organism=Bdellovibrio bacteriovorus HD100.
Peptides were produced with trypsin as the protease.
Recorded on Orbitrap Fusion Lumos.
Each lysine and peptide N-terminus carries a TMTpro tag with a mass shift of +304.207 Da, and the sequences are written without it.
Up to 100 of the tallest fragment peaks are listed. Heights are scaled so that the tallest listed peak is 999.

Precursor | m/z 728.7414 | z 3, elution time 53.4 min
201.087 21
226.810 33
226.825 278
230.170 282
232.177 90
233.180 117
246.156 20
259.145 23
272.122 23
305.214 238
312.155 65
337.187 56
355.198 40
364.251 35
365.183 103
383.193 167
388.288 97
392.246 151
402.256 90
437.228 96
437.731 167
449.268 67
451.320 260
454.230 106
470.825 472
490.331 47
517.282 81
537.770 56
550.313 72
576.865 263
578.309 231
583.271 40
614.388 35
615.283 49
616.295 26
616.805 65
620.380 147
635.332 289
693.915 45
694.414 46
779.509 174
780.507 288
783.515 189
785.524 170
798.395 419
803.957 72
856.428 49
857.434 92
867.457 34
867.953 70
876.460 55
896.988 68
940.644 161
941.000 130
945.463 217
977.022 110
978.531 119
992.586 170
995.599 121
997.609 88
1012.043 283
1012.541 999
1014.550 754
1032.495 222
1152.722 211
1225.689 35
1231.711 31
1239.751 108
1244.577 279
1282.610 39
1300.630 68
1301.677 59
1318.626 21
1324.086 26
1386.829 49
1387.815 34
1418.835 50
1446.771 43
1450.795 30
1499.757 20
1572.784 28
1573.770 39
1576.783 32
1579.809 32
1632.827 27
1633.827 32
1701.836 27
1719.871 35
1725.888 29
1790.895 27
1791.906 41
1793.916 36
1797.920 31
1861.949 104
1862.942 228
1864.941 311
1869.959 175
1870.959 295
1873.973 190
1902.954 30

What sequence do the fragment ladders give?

Precursor m/z 728.7414 at 3+ works out to 2183.202 Da neutral mass.

From a start of water plus a proton (19.018), the y ions read from the C-terminal end:
y1 451.320: +432.302 = K(+304.21)
y3 940.644: +489.324 = a gap consistent with G + K(+304.21)
y5 1152.722: +212.078 = a gap consistent with D + P
y6 1239.751: +87.029 = S
y7 1386.829: +147.078 = F
The whole peptide (MH+) lies 797.38 above the last y ion, matching unidentified residues

The b series is read from the N-terminus and starts from a proton (1.007):
b1 392.246: +391.239 = S with the terminal +304.21
b2 449.268: +57.022 = G
b3 578.309: +129.041 = E
b4 635.332: +57.023 = G
b5 798.395: +163.063 = Y
b6 945.463: +147.068 = F
b7 1032.495: +87.032 = S
b9 1244.577: +212.082 = a gap consistent with D + P
Going from the last b ion to the whole peptide (MH+ minus water): 921.62 = unidentified residues

From these steps alone: SGEGYFS[gap 212.082][gap 489.324]K.

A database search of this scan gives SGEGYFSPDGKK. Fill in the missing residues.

212.082 = PD (calculated 212.080)
489.324 = GK[TMTpro] (calculated 489.324)
Calculated mass 2183.204 Da; observed 2183.202 Da.

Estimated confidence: 99%
Ions assigned:
ion	m/z
cleaved tag	305.214
a1	364.251
b1	392.246
b2	449.268
y1	451.320
y3^2+	470.825
a3	550.313
y5^2+	576.865
b3	578.309
y6^2+	620.380
b4	635.332
y7^2+	693.915
y7^2+ iso1	694.414
b5	798.395
y9^2+	803.957
b11^2+	867.457
b11^2+ iso1	867.953
y11^2+	896.988
y3	940.644
b6	945.463
b7	1032.495
y5	1152.722
y6	1239.751
b9	1244.577
y7	1386.829